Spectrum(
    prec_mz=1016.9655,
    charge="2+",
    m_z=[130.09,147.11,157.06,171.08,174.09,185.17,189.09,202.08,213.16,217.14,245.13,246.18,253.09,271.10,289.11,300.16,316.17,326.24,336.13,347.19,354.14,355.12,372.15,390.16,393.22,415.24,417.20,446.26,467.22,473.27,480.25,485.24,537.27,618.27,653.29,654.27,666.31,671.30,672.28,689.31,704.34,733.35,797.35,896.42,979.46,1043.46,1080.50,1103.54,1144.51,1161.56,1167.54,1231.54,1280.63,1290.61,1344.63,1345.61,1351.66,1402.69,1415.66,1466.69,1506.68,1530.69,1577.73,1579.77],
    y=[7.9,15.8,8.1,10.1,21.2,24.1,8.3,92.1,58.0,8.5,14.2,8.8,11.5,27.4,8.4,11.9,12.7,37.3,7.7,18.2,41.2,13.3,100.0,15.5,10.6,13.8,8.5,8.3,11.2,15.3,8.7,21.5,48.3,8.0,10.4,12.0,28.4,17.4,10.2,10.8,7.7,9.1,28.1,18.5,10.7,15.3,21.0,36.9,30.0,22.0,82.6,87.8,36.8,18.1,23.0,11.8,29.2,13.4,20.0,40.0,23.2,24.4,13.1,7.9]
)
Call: NSSTIDALSTM(ox)VMEGSM(ox)VK
Conf.: 99%
Error: +0.1 ppm | Protein: Glyceraldehyde-3-phosphate dehydrogenase 1 (gapA, P09124) | Protein positions: 290-308 | Species: Bacillus subtilis | Residues the ladder does not order: N1-S2
Peak identities: 147.11 [y1+], 246.18 [y2+], 393.22 [y3+], 480.25 [y4+], 537.27 [y5+], 666.31 [y6+], 797.35 [y7+], 896.42 [y8+], 1043.46 [y9+], 1144.51 [y10+], 1231.54 [y11+], 1344.63 [y12+], 1415.66 [y13+], 1530.69 [y14+], 202.08 [b2+], 289.11 [b3+], 390.16 [b4+], 618.27 [b6+], 689.31 [b7+], 130.09 [y1-NH3+], 473.27 [y5-CH4SO+], 733.35 [y7-CH4SO+], 979.46 [y9-CH4SO+], 1080.50 [y10-CH4SO+], 1167.54 [y11-CH4SO+], 1280.63 [y12-CH4SO+], 1351.66 [y13-CH4SO+], 1466.69 [y14-CH4SO+], 1579.77 [y15-CH4SO+], 271.10 [b3-H2O+], 372.15 [b4-H2O+], 485.24 [b5-H2O+], 671.30 [b7-H2O+], 672.28 [b7-NH3+], 174.09 [a2+], 171.08 [internal-ST-H2O], 189.09 [internal-ST], 300.16 [internal-IDA], 417.20 [internal-STID]

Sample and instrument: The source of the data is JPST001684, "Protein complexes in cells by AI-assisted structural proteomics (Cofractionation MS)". Organism(s): Bacillus subtilis subsp. subtilis str. 168. Sample conditions: strain: 168. Proteolytic enzyme: trypsin. MS instrument: Q Exactive.